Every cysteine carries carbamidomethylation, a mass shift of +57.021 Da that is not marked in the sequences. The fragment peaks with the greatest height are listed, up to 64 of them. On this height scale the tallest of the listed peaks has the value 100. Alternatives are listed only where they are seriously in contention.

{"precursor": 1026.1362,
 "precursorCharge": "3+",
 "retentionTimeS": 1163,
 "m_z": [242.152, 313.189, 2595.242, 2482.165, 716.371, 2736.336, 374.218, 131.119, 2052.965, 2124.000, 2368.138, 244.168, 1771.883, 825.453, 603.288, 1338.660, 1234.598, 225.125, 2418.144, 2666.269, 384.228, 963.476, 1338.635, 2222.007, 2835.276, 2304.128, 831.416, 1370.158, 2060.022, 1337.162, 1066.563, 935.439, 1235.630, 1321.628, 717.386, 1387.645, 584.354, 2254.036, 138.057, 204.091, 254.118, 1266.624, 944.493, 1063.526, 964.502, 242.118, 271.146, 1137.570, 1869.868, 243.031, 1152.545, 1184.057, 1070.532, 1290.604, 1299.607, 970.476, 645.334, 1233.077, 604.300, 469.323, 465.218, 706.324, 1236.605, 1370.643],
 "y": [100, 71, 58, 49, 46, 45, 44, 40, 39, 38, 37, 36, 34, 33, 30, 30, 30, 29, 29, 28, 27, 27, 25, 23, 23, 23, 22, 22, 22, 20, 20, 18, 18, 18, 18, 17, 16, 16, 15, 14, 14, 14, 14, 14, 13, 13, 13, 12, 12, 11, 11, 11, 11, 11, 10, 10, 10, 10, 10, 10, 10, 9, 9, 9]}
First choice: LQAALDNEAGGRPAM(ox)EPGNGS(ph)LDLGGDAAGR (90%)
Modifications: oxidation on M15 and phosphorylation on S21
Precursor error: +4.9 ppm
Backbone bonds with an ion: 10 of 30
Source protein: Heterogeneous nuclear ribonucleoprotein U (Hnrnpu, Q8VEK3)
Protein's organism: Mus musculus
Measured neutral mass: 3075.387 Da
Ions assigned: {"b2": 242.152, "b3": 313.189, "y27-H3PO4": 2595.242, "y26-H3PO4": 2482.165, "y8": 716.371, "y4": 374.218, "y22-H3PO4": 2052.965, "y23-H3PO4": 2124.000, "y7": 603.288, "b2-NH3": 225.125, "y28-H3PO4": 2666.269, "b4": 384.228, "y15-H3PO4": 1338.635, "y23": 2222.007, "y29": 2835.276, "y9": 831.416, "b28 2+": 1387.645, "y10": 944.493, "y25-H3PO4 2+": 1184.057, "y12-H3PO4": 1070.532}

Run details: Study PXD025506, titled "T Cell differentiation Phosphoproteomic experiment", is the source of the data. Taxon: Mus musculus. Sample conditions: strain: D10.G4.1 T cell line; material: CD4+ T cells; time: 10 min; medium: RPMI 1640 with 10% fetal bovine serum and IL-2; extract: Fe-NTA phosphopeptide enrichment of tryptic digest. The digesting enzyme was trypsin. Instrument for these spectra: Q Exactive HF.